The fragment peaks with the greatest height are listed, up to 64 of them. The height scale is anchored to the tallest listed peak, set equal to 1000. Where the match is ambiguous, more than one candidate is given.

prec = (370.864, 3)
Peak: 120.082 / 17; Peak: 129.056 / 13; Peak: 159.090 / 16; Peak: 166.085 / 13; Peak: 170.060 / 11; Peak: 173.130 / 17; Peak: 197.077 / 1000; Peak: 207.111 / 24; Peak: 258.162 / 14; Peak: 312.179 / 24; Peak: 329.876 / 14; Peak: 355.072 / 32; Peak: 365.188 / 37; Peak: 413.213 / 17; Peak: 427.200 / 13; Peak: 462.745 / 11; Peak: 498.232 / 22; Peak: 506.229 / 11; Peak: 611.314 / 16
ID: WVDVLADHR, 90%
Formula: C50H75N15O14; Theoretical neutral mass: 1109.5618 Da; Share of listed intensity explained: 10%; Backbone bonds with an ion: 4 of 8; Neutral mass: 1109.570 Da; Residues the ladder does not order: D3-A6, H8-R9
Fragment matches: [(312.18, "y_2+"), (427.20, "y_3+"), (413.21, "y_7++"), (462.75, "y_8++"), (258.16, "a_2+"), (365.19, "precursor-NH3+++"), (159.09, "imm W")]

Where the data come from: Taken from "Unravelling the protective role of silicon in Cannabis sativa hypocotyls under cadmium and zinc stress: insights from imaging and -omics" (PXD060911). Derived from Cannabis sativa. Conditions of this sample: material: hypocotyl; treatment: cadmium + silicon. The peptides result from digestion with trypsin. The spectra come from TripleTOF 6600, and fragmentation was by CID.